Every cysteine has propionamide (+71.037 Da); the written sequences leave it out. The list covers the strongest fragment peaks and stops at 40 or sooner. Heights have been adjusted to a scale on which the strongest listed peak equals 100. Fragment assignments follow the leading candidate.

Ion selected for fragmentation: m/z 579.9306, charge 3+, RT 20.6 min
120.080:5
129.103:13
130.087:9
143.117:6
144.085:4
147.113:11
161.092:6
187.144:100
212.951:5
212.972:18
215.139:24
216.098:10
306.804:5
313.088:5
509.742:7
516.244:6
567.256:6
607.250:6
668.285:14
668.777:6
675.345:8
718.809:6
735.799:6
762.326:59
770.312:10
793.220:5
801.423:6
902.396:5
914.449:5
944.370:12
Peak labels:
y1 +K	147.113
y5	675.345
y8(2+) +VED	509.742
y9(2+) +D	567.256
y11(2+) +SD	668.285
y12(2+) +T	718.809
y13(2+) +S	762.326
b2 +TL	215.139
y1-H2O	129.103
y1-NH3	130.087
a2	187.144
Peptide call: TLSTSDDVEDRENEK
P(correct): 99%
Modified residues: none
Elemental formula: C68H112N20O33
Monoisotopic mass: 1736.7701 Da
Precursor mass error: -0.1 ppm
Intensity explained: 66%
Backbone bonds with an ion: 7 of 14
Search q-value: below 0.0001
From protein: Exocyst complex component Sec8 (EXOC4, A6QLD1)
Position in protein: 30-44
Measured neutral mass: 1736.770 Da
Stretches of unproven order: T1-L2, S5-D6, V8-D10, R11-E14

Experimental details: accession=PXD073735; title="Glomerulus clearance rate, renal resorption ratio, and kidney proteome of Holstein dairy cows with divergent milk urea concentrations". The sample derives from Bos taurus. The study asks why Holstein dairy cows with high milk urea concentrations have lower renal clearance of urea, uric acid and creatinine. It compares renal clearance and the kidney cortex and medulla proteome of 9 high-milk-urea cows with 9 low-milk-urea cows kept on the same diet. Recorded for this sample: strain: German Holstein; material: kidney cortex and medulla; medium: total mixed ration, 15% crude protein. The digest was prepared with trypsin. The mass spectrometer was Q Exactive HF.